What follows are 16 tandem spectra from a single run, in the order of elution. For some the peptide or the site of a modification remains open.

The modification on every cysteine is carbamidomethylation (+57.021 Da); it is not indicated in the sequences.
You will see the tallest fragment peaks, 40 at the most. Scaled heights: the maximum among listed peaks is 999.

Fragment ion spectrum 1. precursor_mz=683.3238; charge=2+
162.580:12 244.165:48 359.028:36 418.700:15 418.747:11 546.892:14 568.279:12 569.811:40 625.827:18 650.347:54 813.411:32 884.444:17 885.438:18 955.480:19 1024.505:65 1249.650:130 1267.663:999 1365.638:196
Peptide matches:
1) ERAEVVEAAS[+79.9663]PK (confidence 90%)
Fragment ions: 244.165 -> y2; 813.411 -> b7; 884.444 -> b8; 955.480 -> b9; 569.811 -> y11-H3PO4++; 568.279 -> b5-NH3; 1024.505 -> b10-H3PO4; 1365.638 -> parent

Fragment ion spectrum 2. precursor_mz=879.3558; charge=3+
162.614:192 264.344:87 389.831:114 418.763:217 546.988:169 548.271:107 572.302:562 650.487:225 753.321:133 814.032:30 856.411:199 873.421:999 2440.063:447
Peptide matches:
1) KEDAKPETES[+79.9663]EEET[+79.9663]PVENGETK (confidence 30%)
2) KEDAKPET[+79.9663]ESEEET[+79.9663]PVENGETK (confidence 15%)
3) KEDAKPET[+79.9663]ES[+79.9663]EEETPVENGETK (confidence 10%)
Fragment ions for the leading candidate: 548.271 -> y5; 873.421 -> y8; 572.302 -> b5; 856.411 -> y8-NH3

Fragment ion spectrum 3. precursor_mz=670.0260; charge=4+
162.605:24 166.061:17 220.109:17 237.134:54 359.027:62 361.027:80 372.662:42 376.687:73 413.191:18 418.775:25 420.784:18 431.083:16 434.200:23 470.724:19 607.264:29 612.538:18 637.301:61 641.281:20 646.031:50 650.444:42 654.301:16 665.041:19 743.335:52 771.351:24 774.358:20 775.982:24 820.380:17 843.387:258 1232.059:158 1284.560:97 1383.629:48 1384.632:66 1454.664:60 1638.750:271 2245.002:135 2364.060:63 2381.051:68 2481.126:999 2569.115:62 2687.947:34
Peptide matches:
1) VHERDHS[+79.9663]PSAVAYNS[+79.9663]DEERYR (confidence 98%)
Fragment ions: 376.687 -> y5++; 434.200 -> y6++; 237.134 -> b2; 637.301 -> b5; 774.358 -> b6; 607.264 -> y9-H3PO4++; 1284.560 -> y10-H3PO4; 1383.629 -> y11-H3PO4; 1454.664 -> y12-H3PO4; 771.351 -> y13-H3PO4++; 1638.750 -> y14-H3PO4; 843.387 -> b7-H3PO4; 470.724 -> b8-H3PO4++; 1384.632 -> y11-H3PO4 isotope

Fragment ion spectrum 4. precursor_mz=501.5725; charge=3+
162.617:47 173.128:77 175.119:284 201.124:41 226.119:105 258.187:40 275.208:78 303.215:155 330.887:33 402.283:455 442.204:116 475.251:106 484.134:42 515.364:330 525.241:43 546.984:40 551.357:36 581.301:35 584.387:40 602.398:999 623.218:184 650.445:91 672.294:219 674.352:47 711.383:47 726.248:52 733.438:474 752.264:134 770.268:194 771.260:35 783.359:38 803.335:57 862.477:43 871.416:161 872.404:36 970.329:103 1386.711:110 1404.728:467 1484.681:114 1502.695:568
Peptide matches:
1) SRS[+79.9663]ETEMSLVKR (confidence 95%)
Fragment ions: 175.119 -> y1; 303.215 -> y2; 402.283 -> y3; 515.364 -> y4; 258.187 -> y4++; 602.398 -> y5; 733.438 -> y6; 862.477 -> y7; 770.268 -> b6; 584.387 -> y5-H2O; 581.301 -> y10-H3PO4++; 442.204 -> b4-H3PO4; 623.218 -> b5-H2O; 672.294 -> b6-H3PO4; 752.264 -> b6-H2O; 803.335 -> b7-H3PO4; 970.329 -> b8-H2O; 1502.695 -> parent; 173.128 -> int. SL-CO; 201.124 -> int. SL

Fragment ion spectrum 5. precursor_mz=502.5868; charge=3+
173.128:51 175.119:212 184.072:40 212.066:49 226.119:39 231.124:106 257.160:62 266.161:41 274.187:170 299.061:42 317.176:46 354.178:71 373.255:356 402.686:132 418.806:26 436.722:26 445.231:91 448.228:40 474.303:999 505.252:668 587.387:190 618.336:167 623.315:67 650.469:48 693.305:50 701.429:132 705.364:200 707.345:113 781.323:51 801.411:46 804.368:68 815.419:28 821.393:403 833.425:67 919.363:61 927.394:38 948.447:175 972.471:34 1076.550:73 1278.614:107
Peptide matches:
1) KHSVS[+79.9663]ADNLTVVR (confidence 50%)
2) KHS[+79.9663]VSADNLTVVR (confidence 45%)
Fragment ions for the leading candidate: 175.119 -> y1; 274.187 -> y2; 373.255 -> y3; 474.303 -> y4; 587.387 -> y5; 701.429 -> y6; 266.161 -> b2; 919.363 -> b8; 257.160 -> y2-NH3; 707.345 -> b7-H3PO4; 354.178 -> b7-H3PO4++; 821.393 -> b8-H3PO4
Probably co-isolated: NNSDKDQSLGSWR (3+), giving 448.228 -> y3; 505.252 -> y4; 618.336 -> y5; 705.364 -> y6; 833.425 -> y7; 948.447 -> y8; 1076.550 -> y9; 1278.614 -> y11

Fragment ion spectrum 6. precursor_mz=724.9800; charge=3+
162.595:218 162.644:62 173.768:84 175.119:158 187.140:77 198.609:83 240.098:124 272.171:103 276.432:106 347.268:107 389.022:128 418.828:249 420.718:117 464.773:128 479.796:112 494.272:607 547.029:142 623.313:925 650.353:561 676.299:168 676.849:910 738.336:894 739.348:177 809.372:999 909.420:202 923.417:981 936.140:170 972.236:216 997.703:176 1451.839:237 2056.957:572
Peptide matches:
1) S[+79.9663]TSKTKECTFNADEGYVR (confidence 45%)
2) STS[+79.9663]KTKECTFNADEGYVR (confidence 25%)
3) ST[+79.9663]SKTKECTFNADEGYVR (confidence 15%)
Fragment ions for the leading candidate: 175.119 -> y1; 494.272 -> y4; 623.313 -> y5; 738.336 -> y6; 809.372 -> y7; 923.417 -> y8; 909.420 -> y15++

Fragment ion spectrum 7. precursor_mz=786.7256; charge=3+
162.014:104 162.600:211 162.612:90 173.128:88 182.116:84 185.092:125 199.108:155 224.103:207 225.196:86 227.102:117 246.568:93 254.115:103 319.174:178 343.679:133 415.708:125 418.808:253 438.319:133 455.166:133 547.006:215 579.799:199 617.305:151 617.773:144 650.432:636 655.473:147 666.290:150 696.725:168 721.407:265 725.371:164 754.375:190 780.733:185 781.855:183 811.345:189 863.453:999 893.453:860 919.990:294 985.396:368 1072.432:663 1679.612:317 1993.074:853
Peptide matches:
1) TPS[+79.9663]PGLPELKVEHPAGEVHQR (confidence 85%)
Fragment ions: 725.371 -> y6; 893.453 -> y8; 863.453 -> y15++; 919.990 -> y16++; 1993.074 -> y18; 199.108 -> b2; 780.733 -> parent-H2O+++

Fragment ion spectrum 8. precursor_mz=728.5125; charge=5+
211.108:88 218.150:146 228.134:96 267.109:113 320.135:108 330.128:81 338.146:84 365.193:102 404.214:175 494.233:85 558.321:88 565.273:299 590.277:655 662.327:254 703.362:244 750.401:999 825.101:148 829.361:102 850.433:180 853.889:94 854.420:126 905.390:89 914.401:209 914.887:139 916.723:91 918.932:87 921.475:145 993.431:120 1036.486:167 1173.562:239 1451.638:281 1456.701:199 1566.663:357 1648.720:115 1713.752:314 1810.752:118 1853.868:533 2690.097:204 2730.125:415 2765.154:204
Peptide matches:
1) VQHEAPLS[+79.9663]SKEHDDGTNFDYDHDAFLGEGEAK (confidence 50%)
2) VQHEAPLSS[+79.9663]KEHDDGTNFDYDHDAFLGEGEAK (confidence 45%)
Fragment ions for the leading candidate: 218.150 -> y2; 404.214 -> y4; 590.277 -> y6; 703.362 -> y7; 850.433 -> y8; 921.475 -> y9; 1036.486 -> y10; 1173.562 -> y11; 1451.638 -> y13; 1566.663 -> y14; 1713.752 -> y15; 914.401 -> y16++; 993.431 -> y18++; 228.134 -> b2; 365.193 -> b3; 494.233 -> b4; 565.273 -> b5; 662.327 -> b6; 1810.752 -> y16-NH3; 905.390 -> y16-H2O++; 211.108 -> b2-NH3; 267.109 -> int. HE; 320.135 -> int. HEA-H2O; 338.146 -> int. HEA

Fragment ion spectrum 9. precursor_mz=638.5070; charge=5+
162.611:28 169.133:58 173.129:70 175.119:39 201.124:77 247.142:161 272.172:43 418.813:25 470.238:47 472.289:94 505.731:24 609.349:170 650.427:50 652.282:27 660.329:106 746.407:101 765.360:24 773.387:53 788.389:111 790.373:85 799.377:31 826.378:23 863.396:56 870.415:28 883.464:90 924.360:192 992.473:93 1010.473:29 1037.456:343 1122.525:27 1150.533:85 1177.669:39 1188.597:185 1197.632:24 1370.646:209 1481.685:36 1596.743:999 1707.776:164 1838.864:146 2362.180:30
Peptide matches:
1) LSPS[+79.9663]PPHAEQLLIEPENNMQHHHSLPR (confidence 85%)
Fragment ions: 175.119 -> y1; 272.172 -> y2; 472.289 -> y4; 609.349 -> y5; 746.407 -> y6; 883.464 -> y7; 1370.646 -> y11; 1596.743 -> y13; 863.396 -> y14++; 1838.864 -> y15; 201.124 -> b2; 1481.685 -> y12-H2O; 790.373 -> y13-NH3++; 1707.776 -> y14-H2O; 173.129 -> a2

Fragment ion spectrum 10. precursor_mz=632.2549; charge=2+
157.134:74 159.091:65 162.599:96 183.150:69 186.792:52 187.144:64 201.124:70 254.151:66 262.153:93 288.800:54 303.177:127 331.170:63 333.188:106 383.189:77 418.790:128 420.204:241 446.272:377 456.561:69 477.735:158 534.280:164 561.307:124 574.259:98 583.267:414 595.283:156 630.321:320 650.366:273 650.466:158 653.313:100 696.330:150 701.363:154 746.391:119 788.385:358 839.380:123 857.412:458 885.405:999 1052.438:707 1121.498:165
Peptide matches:
1) LPS[+79.9663]SAS[+79.9663]DLASR (confidence 90%)
Fragment ions: 262.153 -> y2; 333.188 -> y3; 446.272 -> y4; 561.307 -> y5; 630.321 -> y6-H3PO4; 701.363 -> y7-H3PO4; 788.385 -> y8-H3PO4; 1052.438 -> y10-H3PO4; 183.150 -> a2; 583.267 -> parent-H3PO4++

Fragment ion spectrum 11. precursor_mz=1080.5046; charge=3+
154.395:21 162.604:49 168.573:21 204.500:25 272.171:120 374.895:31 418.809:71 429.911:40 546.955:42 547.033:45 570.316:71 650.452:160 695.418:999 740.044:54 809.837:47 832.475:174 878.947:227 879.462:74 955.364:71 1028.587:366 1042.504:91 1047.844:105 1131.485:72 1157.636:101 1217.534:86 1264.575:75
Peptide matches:
1) KINDLEGGQM[+15.9949]DVS[+79.9663]PGQTTDEPVHPVNIPR (confidence 90%)
Fragment ions: 272.171 -> y2; 695.418 -> y6; 832.475 -> y7; 1028.587 -> y9; 1157.636 -> y10; 878.947 -> y16++; 1217.534 -> b11; 570.316 -> y10-H2O++; 1047.844 -> parent-H3PO4+++

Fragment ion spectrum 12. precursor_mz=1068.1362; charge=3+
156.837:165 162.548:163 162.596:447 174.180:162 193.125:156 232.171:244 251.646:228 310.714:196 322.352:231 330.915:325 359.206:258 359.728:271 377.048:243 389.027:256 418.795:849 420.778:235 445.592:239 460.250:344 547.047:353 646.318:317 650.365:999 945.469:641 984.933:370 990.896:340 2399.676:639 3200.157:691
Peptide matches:
1) SDRPPWYSSGPSSTVSSAGPSS[+79.9663]PTTADTSPR (confidence 20%)
2) S[+79.9663]DRPPWYSSGPSSTVSSAGPSSPTTADTSPR (confidence 5%)
Fragment ions for the leading candidate: 359.206 -> y3; 460.250 -> y4; 646.318 -> y6; 945.469 -> y9

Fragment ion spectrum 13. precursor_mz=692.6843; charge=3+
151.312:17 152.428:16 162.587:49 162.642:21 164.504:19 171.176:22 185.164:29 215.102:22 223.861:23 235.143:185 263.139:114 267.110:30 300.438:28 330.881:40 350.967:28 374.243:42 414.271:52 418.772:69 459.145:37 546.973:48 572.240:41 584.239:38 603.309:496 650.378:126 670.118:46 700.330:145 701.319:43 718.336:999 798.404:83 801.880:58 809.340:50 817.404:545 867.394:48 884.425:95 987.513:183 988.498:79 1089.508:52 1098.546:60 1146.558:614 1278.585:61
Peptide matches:
1) VYLVHEGYQGLVDGGDNIK (confidence 90%)
Fragment ions: 374.243 -> y3; 603.309 -> y6; 718.336 -> y7; 817.404 -> y8; 987.513 -> y10; 263.139 -> b2; 1146.558 -> b10; 700.330 -> y7-H2O; 1098.546 -> y11-NH3; 235.143 -> a2; 215.102 -> int. VD; 267.110 -> int. HE

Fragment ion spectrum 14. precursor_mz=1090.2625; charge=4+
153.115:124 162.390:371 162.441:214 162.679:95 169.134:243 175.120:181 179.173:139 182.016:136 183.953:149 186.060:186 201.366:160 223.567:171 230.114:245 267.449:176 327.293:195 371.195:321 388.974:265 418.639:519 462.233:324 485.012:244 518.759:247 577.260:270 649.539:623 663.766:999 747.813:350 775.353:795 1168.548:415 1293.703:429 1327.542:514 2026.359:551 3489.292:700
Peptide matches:
1) AAEVVKQEEPVITQETLPAVTQM[+15.9949]EPEPAPTADS[+79.9663]PTDESAR (confidence 55%)
Fragment ions: 175.120 -> y1; 462.233 -> y4; 577.260 -> y5; 775.353 -> y7; 663.766 -> y12++; 747.813 -> y14++; 371.195 -> b4; 1293.703 -> b12

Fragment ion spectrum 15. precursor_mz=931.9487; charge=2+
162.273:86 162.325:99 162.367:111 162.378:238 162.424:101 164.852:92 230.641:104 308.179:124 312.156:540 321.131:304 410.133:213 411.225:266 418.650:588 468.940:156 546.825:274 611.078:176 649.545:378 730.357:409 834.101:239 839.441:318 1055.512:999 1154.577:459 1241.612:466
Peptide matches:
1) S[+79.9663]LEVLSVTDQGSPTPPR (confidence 90%)
Fragment ions: 839.441 -> y8; 1055.512 -> y10; 1154.577 -> y11; 1241.612 -> y12; 410.133 -> b3; 312.156 -> b3-H3PO4; 411.225 -> b4-H3PO4

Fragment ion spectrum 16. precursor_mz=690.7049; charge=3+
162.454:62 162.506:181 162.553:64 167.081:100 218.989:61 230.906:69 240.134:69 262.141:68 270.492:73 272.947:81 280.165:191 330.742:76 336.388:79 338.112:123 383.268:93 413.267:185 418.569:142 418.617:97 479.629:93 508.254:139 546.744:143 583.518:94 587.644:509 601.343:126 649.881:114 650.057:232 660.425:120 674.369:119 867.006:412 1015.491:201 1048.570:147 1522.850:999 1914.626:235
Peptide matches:
1) GIS[+79.9663]PLSLRPANPLGIEIDK (confidence 60%)
Fragment ions: 262.141 -> y2; 674.369 -> y6; 1522.850 -> y14; 867.006 -> y16++; 338.112 -> b3; 240.134 -> b3-H3PO4; 649.881 -> b13-H3PO4++

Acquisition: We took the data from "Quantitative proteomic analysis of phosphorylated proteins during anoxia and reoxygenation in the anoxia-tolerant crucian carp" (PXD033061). Sampled organism(s): Carassius carassius. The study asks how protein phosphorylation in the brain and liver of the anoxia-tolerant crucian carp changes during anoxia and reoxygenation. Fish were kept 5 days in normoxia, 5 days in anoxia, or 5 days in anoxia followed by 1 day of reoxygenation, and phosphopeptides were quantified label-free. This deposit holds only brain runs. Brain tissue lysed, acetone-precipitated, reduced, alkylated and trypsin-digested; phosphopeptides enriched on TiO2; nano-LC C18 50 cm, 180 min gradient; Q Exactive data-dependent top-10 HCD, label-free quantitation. Sample conditions: material: brain; extract: phosphopeptides (TiO2 enrichment). For digestion, trypsin was used. MS instrument: Q Exactive.